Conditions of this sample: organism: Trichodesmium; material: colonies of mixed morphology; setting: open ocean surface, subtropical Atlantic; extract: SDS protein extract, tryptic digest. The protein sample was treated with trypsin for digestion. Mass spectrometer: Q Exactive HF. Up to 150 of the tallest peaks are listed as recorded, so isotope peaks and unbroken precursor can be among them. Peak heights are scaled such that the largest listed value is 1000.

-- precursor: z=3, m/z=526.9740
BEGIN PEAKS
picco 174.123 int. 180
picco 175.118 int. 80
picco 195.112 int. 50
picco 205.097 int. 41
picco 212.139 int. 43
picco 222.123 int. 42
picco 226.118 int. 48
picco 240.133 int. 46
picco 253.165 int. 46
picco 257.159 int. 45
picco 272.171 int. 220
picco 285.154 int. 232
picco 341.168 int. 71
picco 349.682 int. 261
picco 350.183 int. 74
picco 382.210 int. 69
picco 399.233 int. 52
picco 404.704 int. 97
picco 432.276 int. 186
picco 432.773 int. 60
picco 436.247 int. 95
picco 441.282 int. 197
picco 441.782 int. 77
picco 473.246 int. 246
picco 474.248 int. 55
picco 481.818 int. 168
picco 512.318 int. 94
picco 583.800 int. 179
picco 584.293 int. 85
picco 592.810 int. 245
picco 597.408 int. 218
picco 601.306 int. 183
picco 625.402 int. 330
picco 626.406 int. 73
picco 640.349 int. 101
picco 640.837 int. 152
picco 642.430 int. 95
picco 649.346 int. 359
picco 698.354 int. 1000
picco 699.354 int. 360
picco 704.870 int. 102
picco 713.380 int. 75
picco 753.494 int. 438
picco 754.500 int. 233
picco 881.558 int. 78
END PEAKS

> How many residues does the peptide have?
Peptide length = 13 residues.

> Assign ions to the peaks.
175.118 is y1, 226.118 is internal QP, 253.165 is b2-17, 257.159 is internal KQ, 272.171 is y2, 341.168 is y6-17^2+, 349.682 is y6^2+, 350.183 is y6^2+ 13C, 382.210 is b3-17, 399.233 is b3, 404.704 is y7-18^2+, 432.276 is b7-18^2+, 441.282 is b7^2+, 441.782 is b7^2+ 13C, 473.246 is y4, 474.248 is y4 13C, 512.318 is b4, 597.408 is a5, 601.306 is y5, 625.402 is b5, 626.406 is b5 13C, 698.354 is y6, 699.354 is y6 13C, 753.494 is b6, 754.500 is b6 13C, 881.558 is b7

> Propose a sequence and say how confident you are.
LREILKQPQNSPR
Probability correct: 0.99
Close rivals: -